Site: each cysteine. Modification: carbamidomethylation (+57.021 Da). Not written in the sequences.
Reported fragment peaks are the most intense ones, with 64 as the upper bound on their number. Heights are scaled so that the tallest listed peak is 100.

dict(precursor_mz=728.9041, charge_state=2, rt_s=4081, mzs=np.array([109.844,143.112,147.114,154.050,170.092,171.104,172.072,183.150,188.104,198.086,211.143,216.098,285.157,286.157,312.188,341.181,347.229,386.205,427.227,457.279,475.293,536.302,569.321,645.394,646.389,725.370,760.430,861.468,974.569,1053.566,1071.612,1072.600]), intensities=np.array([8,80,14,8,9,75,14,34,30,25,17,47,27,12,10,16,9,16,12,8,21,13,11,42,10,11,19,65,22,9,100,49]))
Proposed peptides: {"AVNTPITDGLQSLK": "confident"}
Modifications: none
Elemental formula: C63H109N17O22
Calculated monoisotopic mass: 1455.7933 Da
Mass error: +0.2 ppm
Matched intensity: 60%
Backbone bonds with an ion: 9 of 13
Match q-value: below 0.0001
Observed mass: 1455.794 Da
Order not fixed by the main ion series: A1-N3, G9-L10, S12-L13
Interpreted peaks: 147.114 is y1 | 183.150 is internal PI-28 | 188.104 is internal NT-28 | 198.086 is internal NT-18 | 211.143 is internal PI | 216.098 is internal NT | 285.157 is b3 | 347.229 is y3 | 386.205 is b4 | 457.279 is y4-18 | 475.293 is y4 | 536.302 is y10^2 | 645.394 is y6 | 760.430 is y7 | 861.468 is y8 | 974.569 is y9 | 1071.612 is y10

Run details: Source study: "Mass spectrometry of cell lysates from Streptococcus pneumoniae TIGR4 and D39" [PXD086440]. Species listed for the study: Streptococcus pneumoniae TIGR4 and Streptococcus pneumoniae D39. Protein digestion was performed with trypsin. The instrument in this experiment was Q Exactive HF.